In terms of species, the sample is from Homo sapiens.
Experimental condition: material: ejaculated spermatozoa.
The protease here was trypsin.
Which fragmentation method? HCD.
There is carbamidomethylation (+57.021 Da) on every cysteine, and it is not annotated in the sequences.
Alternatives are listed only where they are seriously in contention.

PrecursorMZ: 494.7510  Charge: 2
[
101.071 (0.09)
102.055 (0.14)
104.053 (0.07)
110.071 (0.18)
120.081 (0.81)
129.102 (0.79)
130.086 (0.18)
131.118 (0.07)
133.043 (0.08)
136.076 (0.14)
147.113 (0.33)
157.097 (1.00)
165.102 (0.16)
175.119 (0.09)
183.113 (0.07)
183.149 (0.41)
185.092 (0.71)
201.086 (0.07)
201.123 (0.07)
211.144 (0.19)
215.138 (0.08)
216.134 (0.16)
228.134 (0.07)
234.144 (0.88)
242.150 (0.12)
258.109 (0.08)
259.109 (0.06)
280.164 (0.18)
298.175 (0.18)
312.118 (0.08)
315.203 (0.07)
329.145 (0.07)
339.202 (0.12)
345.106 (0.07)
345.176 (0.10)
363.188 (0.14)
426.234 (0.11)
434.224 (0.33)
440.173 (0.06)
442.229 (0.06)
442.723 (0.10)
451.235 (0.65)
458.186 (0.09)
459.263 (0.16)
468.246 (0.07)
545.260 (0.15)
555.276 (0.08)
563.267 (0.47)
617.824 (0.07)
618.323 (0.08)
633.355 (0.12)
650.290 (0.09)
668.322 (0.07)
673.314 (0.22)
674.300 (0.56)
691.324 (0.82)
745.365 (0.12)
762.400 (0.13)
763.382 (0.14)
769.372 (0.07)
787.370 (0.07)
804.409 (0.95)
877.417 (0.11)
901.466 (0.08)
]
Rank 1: SPLQEAESK 99%
Calculated monoisotopic mass: 987.4873 Da; Mass error: +0.2 ppm; Intensity explained: 76%; From protein: Centrosome-associated protein ALMS1 (ALMS1, Q8TCU4); Taxon: Homo sapiens; Precursor neutral mass: 987.487 Da; Order not shown by the fragments: none
Identified fragments: 101.071 is imm. Q; 102.055 is imm. E; 129.102 is y1-H2O; 130.086 is y1-NH3; 147.113 is y1; 157.097 is a2; 183.149 is internal-PL-CO; 185.092 is b2; 201.086 is internal-EA; 211.144 is internal-PL; 216.134 is y2-H2O; 234.144 is y2; 242.150 is internal-LQ; 258.109 is internal-QE; 280.164 is b3-H2O; 298.175 is b3; 329.145 is internal-QEA; 339.202 is internal-PLQ; 345.176 is y3-H2O; 363.188 is y3; 426.234 is b4; 434.224 is y4; 442.229 is y8-H2O 2+; 442.723 is y8-NH3 2+; 451.235 is y8 2+; 458.186 is internal-QEAE; 468.246 is internal-PLQE; 545.260 is y5-H2O; 555.276 is b5; 563.267 is y5; 668.322 is internal-PLQEAE; 673.314 is y6-H2O; 674.300 is y6-NH3; 691.324 is y6; 804.409 is y7; 901.466 is y8